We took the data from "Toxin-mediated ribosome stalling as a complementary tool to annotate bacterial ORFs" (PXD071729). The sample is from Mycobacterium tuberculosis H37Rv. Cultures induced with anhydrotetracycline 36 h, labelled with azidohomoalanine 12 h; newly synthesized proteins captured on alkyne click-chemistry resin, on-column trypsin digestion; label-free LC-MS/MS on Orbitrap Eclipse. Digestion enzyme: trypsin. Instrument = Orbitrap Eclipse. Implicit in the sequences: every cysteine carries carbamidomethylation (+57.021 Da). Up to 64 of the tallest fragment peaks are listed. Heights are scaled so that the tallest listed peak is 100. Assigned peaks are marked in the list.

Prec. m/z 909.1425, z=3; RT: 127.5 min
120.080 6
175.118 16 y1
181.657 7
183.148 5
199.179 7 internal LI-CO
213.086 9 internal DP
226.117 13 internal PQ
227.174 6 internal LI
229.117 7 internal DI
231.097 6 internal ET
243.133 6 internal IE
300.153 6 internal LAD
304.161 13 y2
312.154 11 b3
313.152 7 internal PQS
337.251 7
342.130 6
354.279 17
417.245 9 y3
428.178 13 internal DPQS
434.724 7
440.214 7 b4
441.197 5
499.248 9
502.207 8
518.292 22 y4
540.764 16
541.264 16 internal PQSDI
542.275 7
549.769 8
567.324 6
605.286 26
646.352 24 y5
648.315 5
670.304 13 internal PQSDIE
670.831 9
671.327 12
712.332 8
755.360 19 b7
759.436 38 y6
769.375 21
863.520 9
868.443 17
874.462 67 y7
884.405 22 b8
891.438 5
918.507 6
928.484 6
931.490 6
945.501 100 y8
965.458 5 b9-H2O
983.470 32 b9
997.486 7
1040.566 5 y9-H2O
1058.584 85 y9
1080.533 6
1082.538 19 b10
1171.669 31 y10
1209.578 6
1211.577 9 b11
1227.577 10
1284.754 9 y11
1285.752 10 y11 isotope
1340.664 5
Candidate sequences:
* VDPQSDIEVVETELILADLQTLER, 0.99
Modified residues: none
Monoisotopic mass: 2724.4069 Da
Cleavages seen: 18 of 23
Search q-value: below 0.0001
Observed mass: 2724.406 Da